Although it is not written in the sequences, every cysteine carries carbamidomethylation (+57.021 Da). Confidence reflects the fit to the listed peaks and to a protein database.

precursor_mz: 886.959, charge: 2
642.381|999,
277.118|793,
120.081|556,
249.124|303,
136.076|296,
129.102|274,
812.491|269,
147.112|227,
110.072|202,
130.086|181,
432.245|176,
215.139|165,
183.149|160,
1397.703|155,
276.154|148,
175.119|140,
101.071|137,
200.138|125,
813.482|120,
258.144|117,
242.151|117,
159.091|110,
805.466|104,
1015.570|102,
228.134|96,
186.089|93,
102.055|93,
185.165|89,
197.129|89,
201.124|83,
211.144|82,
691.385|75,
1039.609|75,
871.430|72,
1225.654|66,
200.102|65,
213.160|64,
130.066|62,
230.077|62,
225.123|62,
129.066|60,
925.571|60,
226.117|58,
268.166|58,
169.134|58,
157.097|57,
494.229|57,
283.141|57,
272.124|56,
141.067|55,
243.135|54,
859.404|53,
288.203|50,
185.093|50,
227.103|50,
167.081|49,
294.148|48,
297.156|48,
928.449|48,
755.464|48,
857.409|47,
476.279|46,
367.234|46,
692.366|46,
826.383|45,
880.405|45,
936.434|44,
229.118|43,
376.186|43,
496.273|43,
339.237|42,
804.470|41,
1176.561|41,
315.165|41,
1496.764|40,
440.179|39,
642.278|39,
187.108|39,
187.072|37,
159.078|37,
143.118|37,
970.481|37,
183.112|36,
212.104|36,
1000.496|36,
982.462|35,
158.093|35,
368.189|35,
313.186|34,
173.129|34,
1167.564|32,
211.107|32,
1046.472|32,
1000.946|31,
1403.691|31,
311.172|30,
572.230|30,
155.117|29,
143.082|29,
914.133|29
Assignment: FEVGDGENLGLPLGVEK
Estimated confidence: 99%
Not ruled out: none
Explained intensity: 55% | Backbone bonds with an ion: 10 of 16 | Protein: peptidylprolyl isomerase (fkbp4, F8W2D1) | Organism: Danio rerio | Precursor neutral mass: 1771.903 Da | Order taken from the database: F1-E2, G4-E7, P12-L13, G14-V15
Ions assigned:
- 102.055: imm. E
- 120.081: imm. F
- 129.102: y1-H2O
- 130.086: y1-NH3
- 147.112: y1
- 157.097: VG internal
- 159.078: GE-CO internal
- 183.149: LP-CO internal
- 187.072: GE internal
- 200.138: NL-CO internal
- 201.124: EV-CO internal
- 211.107: EV-H2O internal
- 211.144: LP internal
- 228.134: NL internal
- 229.118: EV internal
- 230.077: GDG internal
- 249.124: a2
- 258.144: y2-H2O
- 268.166: GLP internal
- 272.124: VGD internal
- 276.154: y2
- 277.118: b2
- 367.234: PLGV internal
- 376.186: b3
- 432.245: y4
- 496.273: PLGVE internal
- 642.381: y6
- 755.464: y7
- 812.491: y8
- 925.571: y9
- 1039.609: y10

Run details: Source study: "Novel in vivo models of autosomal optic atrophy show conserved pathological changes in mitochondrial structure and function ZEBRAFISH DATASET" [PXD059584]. Origin (species): Danio rerio. Conditions of this sample: material: larval heads. The digestion used trypsin. Measurements were performed with Q Exactive as the instrument. Processing: isotope clusters collapsed and converted to charge 1; other peaks left as measured.